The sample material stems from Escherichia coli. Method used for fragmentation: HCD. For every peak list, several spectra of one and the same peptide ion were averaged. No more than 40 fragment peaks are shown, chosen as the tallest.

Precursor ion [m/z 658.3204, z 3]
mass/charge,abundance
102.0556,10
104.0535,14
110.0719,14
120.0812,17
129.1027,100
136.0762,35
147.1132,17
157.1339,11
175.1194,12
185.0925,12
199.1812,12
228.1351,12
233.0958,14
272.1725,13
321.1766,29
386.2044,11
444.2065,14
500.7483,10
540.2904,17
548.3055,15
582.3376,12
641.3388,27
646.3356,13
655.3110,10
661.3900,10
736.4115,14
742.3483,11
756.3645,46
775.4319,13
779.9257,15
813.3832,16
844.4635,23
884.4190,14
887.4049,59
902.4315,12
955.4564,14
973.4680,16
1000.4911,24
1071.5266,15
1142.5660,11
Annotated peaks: 147.1132 = y1, 540.2904 = y4, 641.3388 = y5, 321.1766 = y5^2, 756.3645 = y6, 887.4049 = y7, 444.2065 = y7^2, 1000.4911 = y8, 500.7483 = y8^2, 1071.5266 = y9, 1142.5660 = y10, 902.4315 = b8, 973.4680 = b9, 129.1027 = y1-18, 386.2044 = y3-17, 742.3483 = b6-18, 813.3832 = b7-18, 884.4190 = b8-18, 955.4564 = b9-18, 102.0556 = a1, 233.0958 = a2, 104.0535 = immonium M, 110.0719 = immonium H
Putative peptide: EMKEELAAALMDTHQQK
P(correct): 99%
Chemical formula: C82H137N23O29S2 | Monoisotopic mass: 1971.9394 Da | Explained intensity: 67% | Bonds covered: 8 of 16